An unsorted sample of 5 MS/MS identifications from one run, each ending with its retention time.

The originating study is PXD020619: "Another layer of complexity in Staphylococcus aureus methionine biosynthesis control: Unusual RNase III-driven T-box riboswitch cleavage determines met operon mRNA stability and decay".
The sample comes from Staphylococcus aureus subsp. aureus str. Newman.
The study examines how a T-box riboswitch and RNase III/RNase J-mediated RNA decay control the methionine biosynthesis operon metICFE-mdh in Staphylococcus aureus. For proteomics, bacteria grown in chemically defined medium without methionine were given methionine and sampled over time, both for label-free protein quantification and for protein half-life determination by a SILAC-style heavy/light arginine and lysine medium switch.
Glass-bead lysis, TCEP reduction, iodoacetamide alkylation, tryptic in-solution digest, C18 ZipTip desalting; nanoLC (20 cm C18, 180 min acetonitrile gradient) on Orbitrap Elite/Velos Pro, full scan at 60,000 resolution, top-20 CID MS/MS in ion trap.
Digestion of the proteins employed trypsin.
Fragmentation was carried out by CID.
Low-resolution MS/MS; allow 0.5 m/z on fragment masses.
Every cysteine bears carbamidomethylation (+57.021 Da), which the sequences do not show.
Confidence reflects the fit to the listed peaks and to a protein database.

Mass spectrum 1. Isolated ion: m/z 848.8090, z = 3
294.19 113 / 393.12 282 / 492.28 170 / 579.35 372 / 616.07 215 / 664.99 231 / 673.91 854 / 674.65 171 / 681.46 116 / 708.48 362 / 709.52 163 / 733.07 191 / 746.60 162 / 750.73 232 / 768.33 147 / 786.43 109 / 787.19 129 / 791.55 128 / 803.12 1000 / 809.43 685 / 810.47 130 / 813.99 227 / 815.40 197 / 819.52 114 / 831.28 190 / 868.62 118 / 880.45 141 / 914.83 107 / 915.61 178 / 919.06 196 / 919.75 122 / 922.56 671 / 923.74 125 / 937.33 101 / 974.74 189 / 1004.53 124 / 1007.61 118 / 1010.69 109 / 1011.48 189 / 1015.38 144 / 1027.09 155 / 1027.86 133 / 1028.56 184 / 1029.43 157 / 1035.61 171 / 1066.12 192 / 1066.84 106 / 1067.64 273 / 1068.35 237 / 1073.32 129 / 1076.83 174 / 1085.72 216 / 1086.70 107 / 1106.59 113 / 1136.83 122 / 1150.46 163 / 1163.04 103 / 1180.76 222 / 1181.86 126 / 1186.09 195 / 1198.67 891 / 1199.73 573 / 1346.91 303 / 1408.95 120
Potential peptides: {"WTSINALELGIPLTIITESVFAR": "99%"}
Identified fragments: 393.12 = y_3, 492.28 = y_4, 579.35 = y_5, 708.48 = y_6, 809.43 = y_7, 922.56 = y_8, 1035.61 = y_9, 1136.83 = y_10, 1346.91 = y_12, 673.91 = y_12 2+, 815.40 = y_15 2+, 880.45 = y_16 2+, 786.43 = b_7, 915.61 = b_8, 1028.56 = b_9, 1198.67 = b_11, 1408.95 = b_13, 868.62 = b_16 2+, 919.06 = b_17 2+, 1027.09 = b_19 2+, 1150.46 = b_21 2+, 1186.09 = b_22 2+, 1011.48 = b_9-NH3, 746.60 = b_14-H2O 2+, 803.12 = b_15-H2O 2+, 974.74 = b_18-H2O 2+, 1067.64 = b_10-H2O or b_20-H2O 2+, 1076.83 = b_20 2+ or y_20-H2O 2+, 1085.72 = y_20 2+ or b_10, 709.52 = y_6 iso1, 810.47 = y_7 iso1, 923.74 = y_8 iso1, 1199.73 = b_11 iso1
Retention time: 152.2 min

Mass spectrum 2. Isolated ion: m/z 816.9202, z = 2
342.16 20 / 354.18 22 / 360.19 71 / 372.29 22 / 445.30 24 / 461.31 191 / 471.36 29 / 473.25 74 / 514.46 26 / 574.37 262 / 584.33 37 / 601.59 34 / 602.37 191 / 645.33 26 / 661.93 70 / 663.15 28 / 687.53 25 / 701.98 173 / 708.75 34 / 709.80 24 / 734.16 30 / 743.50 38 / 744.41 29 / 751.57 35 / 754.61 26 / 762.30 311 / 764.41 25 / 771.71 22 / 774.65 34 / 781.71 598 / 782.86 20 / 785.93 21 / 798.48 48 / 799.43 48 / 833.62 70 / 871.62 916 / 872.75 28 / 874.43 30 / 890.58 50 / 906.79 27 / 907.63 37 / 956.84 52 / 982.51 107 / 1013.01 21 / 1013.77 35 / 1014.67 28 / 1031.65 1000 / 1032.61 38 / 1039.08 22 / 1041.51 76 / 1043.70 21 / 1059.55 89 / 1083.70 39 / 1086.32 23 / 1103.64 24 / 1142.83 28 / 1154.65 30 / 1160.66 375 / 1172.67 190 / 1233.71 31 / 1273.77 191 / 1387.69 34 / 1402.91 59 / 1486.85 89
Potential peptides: {"MVELECPSIISQVK": "99%"}
Identified fragments: 461.31 = y_4, 687.53 = y_6, 774.65 = y_7, 871.62 = y_8, 1031.65 = y_9, 1160.66 = y_10, 1273.77 = y_11, 1402.91 = y_12, 701.98 = y_12 2+, 751.57 = y_13 2+, 360.19 = b_3, 473.25 = b_4, 602.37 = b_5, 762.30 = b_6, 1059.55 = b_9, 1172.67 = b_10, 1387.69 = b_12, 1486.85 = b_13, 342.16 = b_3-H2O, 584.33 = b_5-H2O, 1041.51 = b_9-H2O, 1154.65 = b_10-H2O, 445.30 = a_4, 574.37 = y_5 or a_5, 872.75 = y_8 iso1, 1032.61 = y_9 iso1
Retention time: 97.2 min

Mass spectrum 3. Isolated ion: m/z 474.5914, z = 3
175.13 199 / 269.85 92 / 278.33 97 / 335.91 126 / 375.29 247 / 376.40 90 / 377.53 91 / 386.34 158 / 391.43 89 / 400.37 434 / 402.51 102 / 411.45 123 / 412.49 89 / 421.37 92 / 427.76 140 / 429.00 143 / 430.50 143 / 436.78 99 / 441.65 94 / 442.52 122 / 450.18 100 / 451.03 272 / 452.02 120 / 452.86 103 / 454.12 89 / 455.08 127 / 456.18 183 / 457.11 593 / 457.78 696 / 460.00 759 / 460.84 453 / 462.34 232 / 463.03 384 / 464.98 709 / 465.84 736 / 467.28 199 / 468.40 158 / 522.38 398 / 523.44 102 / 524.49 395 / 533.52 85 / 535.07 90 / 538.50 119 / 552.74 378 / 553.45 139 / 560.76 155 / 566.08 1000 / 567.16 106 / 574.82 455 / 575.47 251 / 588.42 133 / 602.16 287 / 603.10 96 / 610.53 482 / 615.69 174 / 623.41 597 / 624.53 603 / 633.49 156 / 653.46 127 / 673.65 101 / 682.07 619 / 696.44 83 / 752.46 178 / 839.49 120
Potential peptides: {"RRGGGVSETFTVR": "99%"}
Identified fragments: 175.13 = y_1, 375.29 = y_3, 522.38 = y_4, 623.41 = y_5, 752.46 = y_6, 839.49 = y_7, 633.49 = y_12 2+, 335.91 = b_7 2+, 400.37 = b_8 2+, 451.03 = b_9 2+, 524.49 = b_10 2+, 574.82 = b_11 2+, 624.53 = b_12 2+, 467.28 = b_5-NH3, 376.40 = y_3 iso1, 523.44 = y_4 iso1
Retention time: 32.6 min

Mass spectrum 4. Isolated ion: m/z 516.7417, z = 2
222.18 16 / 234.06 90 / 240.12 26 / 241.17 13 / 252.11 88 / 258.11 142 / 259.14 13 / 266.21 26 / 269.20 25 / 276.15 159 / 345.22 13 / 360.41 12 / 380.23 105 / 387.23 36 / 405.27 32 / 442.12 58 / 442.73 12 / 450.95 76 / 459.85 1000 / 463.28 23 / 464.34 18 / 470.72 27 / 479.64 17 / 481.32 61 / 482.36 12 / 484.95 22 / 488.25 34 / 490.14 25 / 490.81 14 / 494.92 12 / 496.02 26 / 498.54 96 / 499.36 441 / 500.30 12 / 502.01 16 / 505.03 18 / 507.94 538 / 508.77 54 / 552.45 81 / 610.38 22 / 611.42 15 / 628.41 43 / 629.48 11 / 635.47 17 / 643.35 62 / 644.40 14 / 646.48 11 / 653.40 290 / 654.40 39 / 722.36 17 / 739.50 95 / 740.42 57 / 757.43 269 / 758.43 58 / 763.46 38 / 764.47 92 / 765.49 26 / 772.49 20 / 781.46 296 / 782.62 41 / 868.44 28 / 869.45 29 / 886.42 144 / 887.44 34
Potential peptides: {"GGHQTFEEK": "99%"}
Identified fragments: 276.15 = y_2, 405.27 = y_3, 552.45 = y_4, 653.40 = y_5, 781.46 = y_6, 459.85 = y_7 2+, 252.11 = b_3, 380.23 = b_4, 481.32 = b_5, 628.41 = b_6, 757.43 = b_7, 886.42 = b_8, 387.23 = y_3-H2O, 763.46 = y_6-H2O, 764.47 = y_6-NH3, 234.06 = b_3-H2O, 463.28 = b_5-H2O, 610.38 = b_6-H2O, 739.50 = b_7-H2O, 868.44 = b_8-H2O, 869.45 = b_8-NH3, 507.94 = prec-H2O 2+, 482.36 = b_5 iso1, 629.48 = b_6 iso1, 654.40 = y_5 iso1, 758.43 = b_7 iso1, 765.49 = y_6-NH3 iso1, 782.62 = y_6 iso1, 887.44 = b_8 iso1
Retention time: 16.7 min

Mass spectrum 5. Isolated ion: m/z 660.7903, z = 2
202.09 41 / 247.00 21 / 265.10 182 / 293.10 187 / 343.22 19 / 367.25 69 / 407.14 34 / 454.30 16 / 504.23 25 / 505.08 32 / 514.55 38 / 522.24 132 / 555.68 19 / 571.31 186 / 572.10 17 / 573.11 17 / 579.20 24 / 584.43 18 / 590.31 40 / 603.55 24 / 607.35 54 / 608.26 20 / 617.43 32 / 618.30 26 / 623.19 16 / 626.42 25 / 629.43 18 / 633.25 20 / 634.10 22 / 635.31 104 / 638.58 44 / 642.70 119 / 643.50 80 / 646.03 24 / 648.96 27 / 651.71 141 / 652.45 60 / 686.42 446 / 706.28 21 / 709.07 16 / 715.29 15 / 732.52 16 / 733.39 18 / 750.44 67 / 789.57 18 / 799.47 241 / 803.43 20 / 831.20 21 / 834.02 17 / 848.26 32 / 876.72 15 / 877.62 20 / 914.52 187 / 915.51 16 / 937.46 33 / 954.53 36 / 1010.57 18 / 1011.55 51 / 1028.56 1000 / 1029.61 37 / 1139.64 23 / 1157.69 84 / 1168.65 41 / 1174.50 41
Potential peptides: {"YENDIDGFGYK": "99%"}
Identified fragments: 367.25 = y_3, 571.31 = y_5, 686.42 = y_6, 799.47 = y_7, 914.52 = y_8, 1028.56 = y_9, 1157.69 = y_10, 293.10 = b_2, 407.14 = b_3, 522.24 = b_4, 635.31 = b_5, 750.44 = b_6, 954.53 = b_8, 1174.50 = b_10, 1010.57 = y_9-H2O, 1139.64 = y_10-H2O, 504.23 = b_4-H2O, 617.43 = b_5-H2O, 733.39 = b_6-NH3, 937.46 = b_8-NH3, 265.10 = a_2, 607.35 = a_5, 651.71 = prec-H2O 2+, 915.51 = y_8 iso1, 1029.61 = y_9 iso1
Retention time: 77.6 min